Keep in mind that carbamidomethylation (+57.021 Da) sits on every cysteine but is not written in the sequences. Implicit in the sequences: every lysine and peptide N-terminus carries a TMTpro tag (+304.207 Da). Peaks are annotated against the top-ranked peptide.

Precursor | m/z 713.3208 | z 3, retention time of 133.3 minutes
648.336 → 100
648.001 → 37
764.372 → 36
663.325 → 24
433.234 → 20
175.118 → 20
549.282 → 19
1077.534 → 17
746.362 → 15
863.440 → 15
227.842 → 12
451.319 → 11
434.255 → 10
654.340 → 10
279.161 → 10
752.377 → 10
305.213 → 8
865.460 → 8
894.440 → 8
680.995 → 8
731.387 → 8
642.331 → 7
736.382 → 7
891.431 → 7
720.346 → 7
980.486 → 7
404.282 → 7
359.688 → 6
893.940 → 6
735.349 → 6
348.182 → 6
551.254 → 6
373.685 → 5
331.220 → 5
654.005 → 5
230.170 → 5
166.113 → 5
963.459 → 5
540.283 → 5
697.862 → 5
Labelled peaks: y(2)(2+) at 166.113, y(1) at 175.118, y(4)(2+) at 279.161, whole tag at 305.213, y(2) at 331.220, b(1) at 434.255, y(4)-17 at 540.283, b(2) at 549.282, b(3) at 663.325, a(4) at 736.382, b(4)-18 at 746.362, b(4) at 764.372, b(5) at 863.440, b(7) at 1077.534
Candidate sequences:
#1 EDNTVVDIGS(ph)S(ph)PERR, very high, 99%
Elemental formula: C75[13C]7H139N23[15N]2O37P2; Bond coverage: 9 of 14; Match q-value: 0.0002; Species: Homo sapiens

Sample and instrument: Biological source: Homo sapiens. Sample details: method: TMTpro 18-plex, Orbitrap HCD MS2. Digestion was done with trypsin. Fragmentation used: HCD.